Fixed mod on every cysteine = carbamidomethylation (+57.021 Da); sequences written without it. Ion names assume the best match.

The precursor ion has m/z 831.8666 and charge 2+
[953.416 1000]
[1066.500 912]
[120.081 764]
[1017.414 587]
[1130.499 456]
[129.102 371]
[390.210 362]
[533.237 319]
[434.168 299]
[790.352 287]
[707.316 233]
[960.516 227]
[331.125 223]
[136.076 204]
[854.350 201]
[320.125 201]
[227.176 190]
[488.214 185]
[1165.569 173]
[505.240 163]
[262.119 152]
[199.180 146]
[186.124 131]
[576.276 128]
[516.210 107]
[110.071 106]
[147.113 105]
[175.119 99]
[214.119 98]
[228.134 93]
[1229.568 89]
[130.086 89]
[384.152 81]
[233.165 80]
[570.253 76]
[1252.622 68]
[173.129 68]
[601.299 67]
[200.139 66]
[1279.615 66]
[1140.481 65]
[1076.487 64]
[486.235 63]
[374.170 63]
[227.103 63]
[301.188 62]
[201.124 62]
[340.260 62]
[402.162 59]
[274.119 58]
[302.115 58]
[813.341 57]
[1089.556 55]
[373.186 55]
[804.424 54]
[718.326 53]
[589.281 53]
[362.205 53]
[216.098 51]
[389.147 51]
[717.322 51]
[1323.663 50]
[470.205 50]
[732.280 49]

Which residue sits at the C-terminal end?
R, arginine.

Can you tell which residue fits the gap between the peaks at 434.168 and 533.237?
Difference 99.069, in line with valine (V) (residue mass 99.068).

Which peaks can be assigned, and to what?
{"175.119": "y1", "390.210": "y4", "505.240": "y5", "576.276": "y6", "707.316": "y7", "854.350": "y8", "1017.414": "y9", "1130.499": "y10", "1229.568": "y11", "320.125": "b3", "434.168": "b4", "533.237": "b5", "373.186": "y4-NH3", "488.214": "y5-NH3", "790.352": "y8-CH4SO", "953.416": "y9-CH4SO", "1066.500": "y10-CH4SO", "1165.569": "y11-CH4SO", "1279.615": "y12-CH4SO", "302.115": "b3-H2O", "516.210": "b5-NH3", "1140.481": "b10-H2O", "186.124": "int(NV-CO)", "214.119": "int(NV)", "216.098": "int(SGA)", "262.119": "int(FN)", "331.125": "int(ADSG)", "120.081": "Imm-F", "136.076": "Imm-Y"}

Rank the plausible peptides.
DGFNVIYM[Oxidation]MADSGAR
Reliability: 95%